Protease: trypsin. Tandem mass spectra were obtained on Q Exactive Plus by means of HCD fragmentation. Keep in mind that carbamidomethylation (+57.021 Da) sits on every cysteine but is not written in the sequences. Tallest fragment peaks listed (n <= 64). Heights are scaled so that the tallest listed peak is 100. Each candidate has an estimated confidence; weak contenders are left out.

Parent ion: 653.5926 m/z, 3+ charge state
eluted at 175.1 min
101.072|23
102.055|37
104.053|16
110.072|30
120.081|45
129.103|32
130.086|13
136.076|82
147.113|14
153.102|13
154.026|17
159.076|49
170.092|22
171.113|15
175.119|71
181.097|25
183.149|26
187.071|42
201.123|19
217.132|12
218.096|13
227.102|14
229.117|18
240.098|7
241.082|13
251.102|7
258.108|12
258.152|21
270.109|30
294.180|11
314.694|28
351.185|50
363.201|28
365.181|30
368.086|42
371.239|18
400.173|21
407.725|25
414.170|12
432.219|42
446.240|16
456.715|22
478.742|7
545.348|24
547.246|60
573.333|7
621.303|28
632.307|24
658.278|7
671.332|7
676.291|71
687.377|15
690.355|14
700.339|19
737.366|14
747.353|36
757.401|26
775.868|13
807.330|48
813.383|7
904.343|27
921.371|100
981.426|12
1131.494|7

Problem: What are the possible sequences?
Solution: DAT[Phospho]PPVS[Phospho]PINMEDQER, very high

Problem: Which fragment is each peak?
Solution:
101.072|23 [imm Q]
102.055|37 [imm E]
104.053|16 [imm M]
110.072|30 [unknown]
120.081|45 [unknown]
129.103|32 [unknown]
130.086|13 [unknown]
136.076|82 [unknown]
147.113|14 [unknown]
153.102|13 [unknown]
154.026|17 [unknown]
159.076|49 [a(2)]
170.092|22 [unknown]
171.113|15 [unknown]
175.119|71 [y(1)]
181.097|25 [unknown]
183.149|26 [unknown]
187.071|42 [b(2)]
201.123|19 [unknown]
217.132|12 [unknown]
218.096|13 [unknown]
227.102|14 [unknown]
229.117|18 [unknown]
240.098|7 [unknown]
241.082|13 [unknown]
251.102|7 [unknown]
258.108|12 [unknown]
258.152|21 [unknown]
270.109|30 [b(3)-H3PO4]
294.180|11 [PPV internal]
314.694|28 [unknown]
351.185|50 [unknown]
363.201|28 [unknown]
365.181|30 [unknown]
368.086|42 [b(3)]
371.239|18 [unknown]
400.173|21 [unknown]
407.725|25 [unknown]
414.170|12 [unknown]
432.219|42 [y(3)]
446.240|16 [unknown]
456.715|22 [unknown]
478.742|7 [unknown]
545.348|24 [unknown]
547.246|60 [y(4)]
573.333|7 [unknown]
621.303|28 [unknown]
632.307|24 [unknown]
658.278|7 [y(5)-H2O]
671.332|7 [unknown]
676.291|71 [y(5)]
687.377|15 [unknown]
690.355|14 [unknown]
700.339|19 [unknown]
737.366|14 [unknown]
747.353|36 [y(13)-H3PO4++]
757.401|26 [unknown]
775.868|13 [unknown]
807.330|48 [y(6)]
813.383|7 [unknown]
904.343|27 [y(7)-NH3]
921.371|100 [y(7)]
981.426|12 [unknown]
1131.494|7 [unknown]

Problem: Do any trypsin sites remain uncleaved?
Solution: Count: 0.

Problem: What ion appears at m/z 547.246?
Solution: m/z 547.246: y(4), the last 4 residues (DQER), charge 1+.

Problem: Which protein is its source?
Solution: Transcription factor JunB (JUNB, P17275), residues 253 to 268.

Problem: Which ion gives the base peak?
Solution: m/z 921.371 corresponds to y(7), i.e. the last 7 residues (NMEDQER), charge 1+.